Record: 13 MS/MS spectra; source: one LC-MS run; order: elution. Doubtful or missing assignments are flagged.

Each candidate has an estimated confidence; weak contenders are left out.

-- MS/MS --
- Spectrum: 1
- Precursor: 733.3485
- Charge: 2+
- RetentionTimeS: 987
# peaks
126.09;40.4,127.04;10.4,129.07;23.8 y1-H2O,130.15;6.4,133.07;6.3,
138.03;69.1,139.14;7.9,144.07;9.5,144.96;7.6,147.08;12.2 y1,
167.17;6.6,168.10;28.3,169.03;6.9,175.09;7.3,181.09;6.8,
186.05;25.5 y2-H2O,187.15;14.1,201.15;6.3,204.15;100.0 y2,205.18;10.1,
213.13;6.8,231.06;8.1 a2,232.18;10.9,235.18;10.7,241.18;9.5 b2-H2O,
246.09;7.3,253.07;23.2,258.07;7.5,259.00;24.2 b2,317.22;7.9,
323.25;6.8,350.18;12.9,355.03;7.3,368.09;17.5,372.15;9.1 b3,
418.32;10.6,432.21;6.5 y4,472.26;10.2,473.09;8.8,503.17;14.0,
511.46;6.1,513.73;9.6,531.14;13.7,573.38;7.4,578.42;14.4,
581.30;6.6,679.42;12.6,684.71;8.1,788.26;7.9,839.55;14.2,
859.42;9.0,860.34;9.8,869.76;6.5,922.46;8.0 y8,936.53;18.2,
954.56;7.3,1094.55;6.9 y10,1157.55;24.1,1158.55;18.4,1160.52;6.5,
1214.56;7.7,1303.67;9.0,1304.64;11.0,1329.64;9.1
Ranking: {"EEIATM[+15.9949]ETINNGK": 0.95}
Modified residues: oxidation on M6
Molecular formula: C59H100N16O25S
Calculated mass: 1464.6766 Da
Share of listed intensity explained: 27%

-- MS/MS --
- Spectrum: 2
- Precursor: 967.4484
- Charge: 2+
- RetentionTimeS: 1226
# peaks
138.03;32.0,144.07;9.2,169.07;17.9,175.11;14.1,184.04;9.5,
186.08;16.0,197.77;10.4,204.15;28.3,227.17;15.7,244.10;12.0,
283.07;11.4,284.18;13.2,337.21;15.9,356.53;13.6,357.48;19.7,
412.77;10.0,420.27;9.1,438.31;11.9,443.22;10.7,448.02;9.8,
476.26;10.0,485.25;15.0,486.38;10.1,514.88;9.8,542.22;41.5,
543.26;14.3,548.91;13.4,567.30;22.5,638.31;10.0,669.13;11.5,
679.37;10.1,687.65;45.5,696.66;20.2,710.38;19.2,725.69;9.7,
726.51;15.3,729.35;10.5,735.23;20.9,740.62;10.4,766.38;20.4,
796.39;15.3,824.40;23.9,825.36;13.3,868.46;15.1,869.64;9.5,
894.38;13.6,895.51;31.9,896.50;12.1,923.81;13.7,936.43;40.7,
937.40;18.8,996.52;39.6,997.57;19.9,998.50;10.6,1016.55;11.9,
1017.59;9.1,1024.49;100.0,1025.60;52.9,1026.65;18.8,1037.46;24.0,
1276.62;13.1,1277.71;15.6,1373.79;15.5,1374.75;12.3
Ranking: no peptide assigned

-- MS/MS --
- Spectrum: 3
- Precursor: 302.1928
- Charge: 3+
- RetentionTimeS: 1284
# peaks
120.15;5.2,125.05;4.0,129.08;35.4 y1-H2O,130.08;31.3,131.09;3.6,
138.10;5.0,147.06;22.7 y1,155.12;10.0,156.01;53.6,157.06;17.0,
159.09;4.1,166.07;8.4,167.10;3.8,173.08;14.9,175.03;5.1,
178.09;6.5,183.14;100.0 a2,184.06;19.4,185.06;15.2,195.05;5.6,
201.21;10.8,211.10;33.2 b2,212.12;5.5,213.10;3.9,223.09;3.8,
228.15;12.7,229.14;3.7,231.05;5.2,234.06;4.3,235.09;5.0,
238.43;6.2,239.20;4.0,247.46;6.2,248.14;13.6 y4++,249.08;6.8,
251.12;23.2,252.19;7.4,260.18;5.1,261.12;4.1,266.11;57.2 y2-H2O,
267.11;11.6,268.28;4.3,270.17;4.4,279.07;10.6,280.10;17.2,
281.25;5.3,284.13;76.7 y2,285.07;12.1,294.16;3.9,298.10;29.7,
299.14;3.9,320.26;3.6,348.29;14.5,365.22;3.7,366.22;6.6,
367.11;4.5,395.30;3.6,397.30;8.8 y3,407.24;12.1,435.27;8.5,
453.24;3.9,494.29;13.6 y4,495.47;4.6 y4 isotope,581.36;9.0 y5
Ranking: {"IPLSPIHK": 0.95}
Modified residues: none
Molecular formula: C43H73N11O10
Calculated mass: 903.5542 Da
Share of listed intensity explained: 43%

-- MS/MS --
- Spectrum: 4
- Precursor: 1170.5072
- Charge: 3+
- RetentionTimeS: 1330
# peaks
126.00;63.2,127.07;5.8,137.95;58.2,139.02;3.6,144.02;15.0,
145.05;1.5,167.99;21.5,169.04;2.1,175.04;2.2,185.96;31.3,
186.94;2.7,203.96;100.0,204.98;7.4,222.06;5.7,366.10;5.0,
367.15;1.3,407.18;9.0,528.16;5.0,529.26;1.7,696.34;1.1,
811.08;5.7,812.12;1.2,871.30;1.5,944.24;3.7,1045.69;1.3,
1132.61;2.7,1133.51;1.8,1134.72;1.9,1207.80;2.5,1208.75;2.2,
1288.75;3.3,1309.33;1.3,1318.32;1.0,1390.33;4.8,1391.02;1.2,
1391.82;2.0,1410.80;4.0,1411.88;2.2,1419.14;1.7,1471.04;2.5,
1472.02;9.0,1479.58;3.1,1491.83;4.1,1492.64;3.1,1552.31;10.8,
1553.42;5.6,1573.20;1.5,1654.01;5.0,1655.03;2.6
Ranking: no peptide assigned

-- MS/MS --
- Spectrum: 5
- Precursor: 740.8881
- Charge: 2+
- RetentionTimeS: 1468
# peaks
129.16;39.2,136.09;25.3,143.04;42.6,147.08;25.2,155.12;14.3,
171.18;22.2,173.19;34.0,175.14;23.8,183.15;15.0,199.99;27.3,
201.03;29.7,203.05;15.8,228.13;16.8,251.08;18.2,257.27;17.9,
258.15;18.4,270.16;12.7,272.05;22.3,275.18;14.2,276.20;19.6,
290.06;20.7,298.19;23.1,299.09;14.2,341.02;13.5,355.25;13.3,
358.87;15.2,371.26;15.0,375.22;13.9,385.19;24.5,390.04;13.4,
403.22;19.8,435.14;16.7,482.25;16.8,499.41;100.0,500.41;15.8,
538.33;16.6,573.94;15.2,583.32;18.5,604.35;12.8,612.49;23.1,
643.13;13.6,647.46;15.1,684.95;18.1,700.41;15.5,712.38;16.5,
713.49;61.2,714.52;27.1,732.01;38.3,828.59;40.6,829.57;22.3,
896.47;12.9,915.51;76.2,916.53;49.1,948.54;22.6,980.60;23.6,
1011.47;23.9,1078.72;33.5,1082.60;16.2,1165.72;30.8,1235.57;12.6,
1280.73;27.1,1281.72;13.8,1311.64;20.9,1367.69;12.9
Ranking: no confident match

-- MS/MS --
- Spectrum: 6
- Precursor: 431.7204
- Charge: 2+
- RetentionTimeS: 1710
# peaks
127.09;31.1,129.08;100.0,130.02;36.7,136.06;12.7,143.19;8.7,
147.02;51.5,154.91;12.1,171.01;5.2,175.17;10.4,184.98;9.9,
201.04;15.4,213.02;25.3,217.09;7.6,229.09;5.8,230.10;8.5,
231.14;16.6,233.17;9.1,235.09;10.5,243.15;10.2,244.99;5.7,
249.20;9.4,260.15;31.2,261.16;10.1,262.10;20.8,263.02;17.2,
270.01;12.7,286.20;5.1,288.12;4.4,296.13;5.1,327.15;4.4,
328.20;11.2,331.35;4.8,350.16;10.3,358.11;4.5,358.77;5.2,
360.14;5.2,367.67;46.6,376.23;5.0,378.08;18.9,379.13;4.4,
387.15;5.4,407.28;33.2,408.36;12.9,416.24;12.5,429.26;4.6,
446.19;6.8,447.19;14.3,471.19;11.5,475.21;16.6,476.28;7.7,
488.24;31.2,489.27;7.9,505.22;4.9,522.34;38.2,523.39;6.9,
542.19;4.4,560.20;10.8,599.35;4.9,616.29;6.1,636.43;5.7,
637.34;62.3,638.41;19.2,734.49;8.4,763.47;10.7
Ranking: not identified

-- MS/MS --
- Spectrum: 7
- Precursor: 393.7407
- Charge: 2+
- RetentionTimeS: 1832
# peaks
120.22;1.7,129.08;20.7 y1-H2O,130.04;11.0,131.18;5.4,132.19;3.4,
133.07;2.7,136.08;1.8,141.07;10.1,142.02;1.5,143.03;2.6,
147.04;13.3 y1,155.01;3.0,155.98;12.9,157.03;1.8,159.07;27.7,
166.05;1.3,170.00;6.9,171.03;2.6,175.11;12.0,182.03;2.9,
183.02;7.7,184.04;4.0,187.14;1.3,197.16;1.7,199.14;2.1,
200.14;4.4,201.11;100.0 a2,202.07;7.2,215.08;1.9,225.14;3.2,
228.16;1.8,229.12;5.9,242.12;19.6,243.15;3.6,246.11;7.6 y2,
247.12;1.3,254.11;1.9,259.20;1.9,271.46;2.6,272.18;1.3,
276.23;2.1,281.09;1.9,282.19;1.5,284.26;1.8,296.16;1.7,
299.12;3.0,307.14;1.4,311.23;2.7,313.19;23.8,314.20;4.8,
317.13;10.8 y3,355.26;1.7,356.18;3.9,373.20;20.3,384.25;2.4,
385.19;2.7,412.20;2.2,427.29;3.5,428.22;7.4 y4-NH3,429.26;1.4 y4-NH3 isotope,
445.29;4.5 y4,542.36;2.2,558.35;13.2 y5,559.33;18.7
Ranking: {"DILQAVK": 0.85}
Modified residues: none
Molecular formula: C35H63N9O11
Calculated mass: 785.4647 Da
Share of listed intensity explained: 38%

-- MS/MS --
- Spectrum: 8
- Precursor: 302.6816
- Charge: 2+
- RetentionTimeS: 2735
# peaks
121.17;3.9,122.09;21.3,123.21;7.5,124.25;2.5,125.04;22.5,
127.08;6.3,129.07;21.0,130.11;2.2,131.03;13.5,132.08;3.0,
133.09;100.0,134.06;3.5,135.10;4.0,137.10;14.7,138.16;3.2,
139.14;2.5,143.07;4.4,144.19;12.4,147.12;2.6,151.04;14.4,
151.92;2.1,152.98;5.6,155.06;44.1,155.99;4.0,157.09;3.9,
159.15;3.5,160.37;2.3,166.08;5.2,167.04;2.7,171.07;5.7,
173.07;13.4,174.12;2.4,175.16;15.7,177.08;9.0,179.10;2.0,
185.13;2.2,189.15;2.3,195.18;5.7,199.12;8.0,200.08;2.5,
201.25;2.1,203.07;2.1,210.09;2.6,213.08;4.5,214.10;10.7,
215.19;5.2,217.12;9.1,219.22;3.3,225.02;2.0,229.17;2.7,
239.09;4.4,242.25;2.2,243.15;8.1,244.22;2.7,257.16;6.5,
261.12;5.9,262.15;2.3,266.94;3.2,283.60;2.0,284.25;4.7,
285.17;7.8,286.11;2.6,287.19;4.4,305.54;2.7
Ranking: no peptide assigned

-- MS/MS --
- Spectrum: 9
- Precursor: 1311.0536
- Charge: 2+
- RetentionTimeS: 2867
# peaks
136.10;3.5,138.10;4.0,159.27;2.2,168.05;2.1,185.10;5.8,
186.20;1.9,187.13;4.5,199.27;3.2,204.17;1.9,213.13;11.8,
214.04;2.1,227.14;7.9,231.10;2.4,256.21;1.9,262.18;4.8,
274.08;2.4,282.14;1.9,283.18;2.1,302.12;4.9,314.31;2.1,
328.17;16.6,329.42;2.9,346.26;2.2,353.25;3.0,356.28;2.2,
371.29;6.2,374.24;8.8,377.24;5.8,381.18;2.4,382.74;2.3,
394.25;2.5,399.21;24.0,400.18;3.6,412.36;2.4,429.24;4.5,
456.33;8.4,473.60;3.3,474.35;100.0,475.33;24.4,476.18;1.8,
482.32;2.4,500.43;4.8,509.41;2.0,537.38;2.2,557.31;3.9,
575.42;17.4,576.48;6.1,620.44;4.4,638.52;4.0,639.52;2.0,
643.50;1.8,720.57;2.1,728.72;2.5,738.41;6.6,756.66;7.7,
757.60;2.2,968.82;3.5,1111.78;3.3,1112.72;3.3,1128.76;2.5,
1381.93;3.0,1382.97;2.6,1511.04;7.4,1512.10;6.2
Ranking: no reliable match

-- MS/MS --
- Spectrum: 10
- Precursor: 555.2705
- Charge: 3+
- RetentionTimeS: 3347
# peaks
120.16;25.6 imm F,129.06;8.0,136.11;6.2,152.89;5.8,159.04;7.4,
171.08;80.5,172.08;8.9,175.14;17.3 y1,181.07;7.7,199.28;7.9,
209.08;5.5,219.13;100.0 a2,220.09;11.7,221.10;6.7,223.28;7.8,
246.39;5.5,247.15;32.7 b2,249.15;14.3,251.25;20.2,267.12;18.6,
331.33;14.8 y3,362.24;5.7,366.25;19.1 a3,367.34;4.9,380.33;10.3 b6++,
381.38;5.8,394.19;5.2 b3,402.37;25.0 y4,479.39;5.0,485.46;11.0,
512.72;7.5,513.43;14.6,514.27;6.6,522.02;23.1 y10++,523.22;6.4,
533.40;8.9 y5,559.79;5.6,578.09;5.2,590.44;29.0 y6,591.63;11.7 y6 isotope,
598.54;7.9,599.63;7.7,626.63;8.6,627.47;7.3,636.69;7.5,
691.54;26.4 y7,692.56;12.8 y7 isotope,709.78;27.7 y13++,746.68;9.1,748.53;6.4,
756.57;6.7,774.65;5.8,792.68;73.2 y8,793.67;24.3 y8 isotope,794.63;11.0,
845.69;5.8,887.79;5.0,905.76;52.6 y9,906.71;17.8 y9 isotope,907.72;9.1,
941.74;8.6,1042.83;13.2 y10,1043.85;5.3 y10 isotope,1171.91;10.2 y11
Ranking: {"DMFVEHLTTGMAGVR": 0.99}
Modified residues: none
Molecular formula: C71H114N20O22S2
Calculated mass: 1662.7858 Da
Share of listed intensity explained: 59%

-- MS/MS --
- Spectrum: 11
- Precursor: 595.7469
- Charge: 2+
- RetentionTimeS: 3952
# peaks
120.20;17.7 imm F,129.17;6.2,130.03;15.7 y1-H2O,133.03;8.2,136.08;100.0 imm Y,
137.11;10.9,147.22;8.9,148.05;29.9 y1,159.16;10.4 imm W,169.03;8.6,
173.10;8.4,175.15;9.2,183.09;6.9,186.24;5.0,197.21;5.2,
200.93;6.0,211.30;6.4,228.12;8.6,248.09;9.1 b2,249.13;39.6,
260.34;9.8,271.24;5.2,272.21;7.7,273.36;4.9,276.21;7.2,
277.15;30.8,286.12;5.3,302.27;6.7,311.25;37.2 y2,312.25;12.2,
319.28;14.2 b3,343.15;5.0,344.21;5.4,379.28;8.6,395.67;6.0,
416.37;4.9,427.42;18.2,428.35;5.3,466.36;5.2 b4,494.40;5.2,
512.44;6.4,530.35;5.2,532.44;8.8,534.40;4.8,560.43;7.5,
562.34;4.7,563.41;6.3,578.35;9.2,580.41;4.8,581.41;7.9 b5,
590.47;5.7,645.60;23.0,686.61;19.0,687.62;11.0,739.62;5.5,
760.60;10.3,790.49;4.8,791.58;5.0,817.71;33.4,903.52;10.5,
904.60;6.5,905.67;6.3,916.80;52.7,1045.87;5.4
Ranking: {"SC[+57.0215]AFDWIYE": 0.80}

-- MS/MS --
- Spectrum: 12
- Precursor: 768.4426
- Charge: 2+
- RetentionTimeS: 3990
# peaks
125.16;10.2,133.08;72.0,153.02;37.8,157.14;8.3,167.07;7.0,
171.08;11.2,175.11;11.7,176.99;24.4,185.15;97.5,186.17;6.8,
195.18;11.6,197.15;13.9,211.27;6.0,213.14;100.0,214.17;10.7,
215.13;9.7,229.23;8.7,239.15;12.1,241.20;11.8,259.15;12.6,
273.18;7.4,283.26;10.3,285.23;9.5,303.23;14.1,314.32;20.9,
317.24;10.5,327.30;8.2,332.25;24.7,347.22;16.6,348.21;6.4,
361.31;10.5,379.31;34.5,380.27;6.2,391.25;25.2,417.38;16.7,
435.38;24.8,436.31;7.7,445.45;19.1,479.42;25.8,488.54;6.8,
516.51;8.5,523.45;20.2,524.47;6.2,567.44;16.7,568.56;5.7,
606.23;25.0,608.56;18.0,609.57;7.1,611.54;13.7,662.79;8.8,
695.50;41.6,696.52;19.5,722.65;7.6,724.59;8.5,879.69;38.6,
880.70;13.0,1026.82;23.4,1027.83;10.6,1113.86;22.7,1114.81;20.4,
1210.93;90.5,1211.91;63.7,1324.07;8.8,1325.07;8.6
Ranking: not identified

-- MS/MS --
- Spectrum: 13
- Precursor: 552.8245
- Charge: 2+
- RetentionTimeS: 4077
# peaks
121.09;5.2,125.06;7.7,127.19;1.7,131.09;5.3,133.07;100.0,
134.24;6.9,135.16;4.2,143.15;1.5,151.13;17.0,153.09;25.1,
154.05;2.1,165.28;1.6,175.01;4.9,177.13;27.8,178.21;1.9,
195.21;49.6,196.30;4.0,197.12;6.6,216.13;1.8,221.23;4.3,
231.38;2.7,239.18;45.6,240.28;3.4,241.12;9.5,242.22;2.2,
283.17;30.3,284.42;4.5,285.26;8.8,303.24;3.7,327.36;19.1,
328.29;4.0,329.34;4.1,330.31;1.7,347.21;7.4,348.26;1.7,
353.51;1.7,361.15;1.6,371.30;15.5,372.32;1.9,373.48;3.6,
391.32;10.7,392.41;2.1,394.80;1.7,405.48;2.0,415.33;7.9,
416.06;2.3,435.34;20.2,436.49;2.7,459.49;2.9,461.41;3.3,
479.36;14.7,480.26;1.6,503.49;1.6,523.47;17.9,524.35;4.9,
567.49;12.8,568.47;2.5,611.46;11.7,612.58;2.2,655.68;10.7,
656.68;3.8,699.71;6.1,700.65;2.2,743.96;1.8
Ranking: unidentified

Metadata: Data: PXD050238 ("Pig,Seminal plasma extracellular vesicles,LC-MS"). In terms of species, the sample is from Sus scrofa domesticus. Sample conditions: strain: Yorkshire; material: seminal plasma extracellular vesicles; extract: ultracentrifugation-isolated vesicles, urea lysis, FASP trypsin digest. Enzyme: trypsin. Run on Orbitrap Fusion, fragmented with HCD. Expect fragment mass errors of up to 0.5 m/z.